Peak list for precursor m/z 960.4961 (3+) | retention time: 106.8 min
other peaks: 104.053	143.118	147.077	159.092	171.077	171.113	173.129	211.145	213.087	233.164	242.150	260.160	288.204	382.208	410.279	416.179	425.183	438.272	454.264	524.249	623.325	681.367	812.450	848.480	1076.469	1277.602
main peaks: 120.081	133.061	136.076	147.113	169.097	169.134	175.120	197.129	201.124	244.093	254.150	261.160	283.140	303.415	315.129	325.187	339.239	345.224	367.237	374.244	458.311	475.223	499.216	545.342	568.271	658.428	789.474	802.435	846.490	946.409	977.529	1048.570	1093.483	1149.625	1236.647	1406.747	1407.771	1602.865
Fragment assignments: y1+ = 175.120, y2+ = 288.204, y3+ = 345.224, y4+ = 458.311, y5+ = 545.342, y6+ = 658.428, y7+ = 789.474, y8+ = 846.490, y9+ = 977.529, y10+ = 1048.570, y11+ = 1149.625, y12+ = 1236.647, y14+ = 1406.747, y16+ = 1602.865, b2+ = 244.093, b3+ = 315.129, b4+ = 416.179, b9+ = 946.409, b10+ = 1093.483, b12+ = 1277.602, b5-H2O+ = 499.216, b10-NH3+ = 1076.469, internal GI-CO = 143.118, internal AP = 169.097, internal PV-CO = 169.134, internal GI = 171.113, internal IS-CO = 173.129, internal PV = 197.129, internal IS = 201.124, internal LF-CO = 233.164, internal PVG = 254.150, internal LF = 261.160, internal APVG = 325.187, internal PVGI = 367.237, internal LFI = 374.244, internal PVGIS = 454.264, imm(M) = 104.053, imm(F) = 120.081
Peptide matches:
- DQATTSDNLFIAPVGISTAMGMISLGLR: near certain
Formula: C124H207N33O41S2 | Theoretical neutral mass: 2878.4569 Da | Error: +3.3 ppm | Intensity explained: 72% | Backbone bonds with an ion: 19 of 27

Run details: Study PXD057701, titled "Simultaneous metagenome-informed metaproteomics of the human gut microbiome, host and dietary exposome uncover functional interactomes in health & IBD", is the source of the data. The study covers Homo sapiens and Mus musculus. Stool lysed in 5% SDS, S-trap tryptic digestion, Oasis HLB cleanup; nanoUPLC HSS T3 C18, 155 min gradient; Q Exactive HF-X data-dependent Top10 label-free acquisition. Proteins were digested with trypsin. Peptide fragmentation: HCD.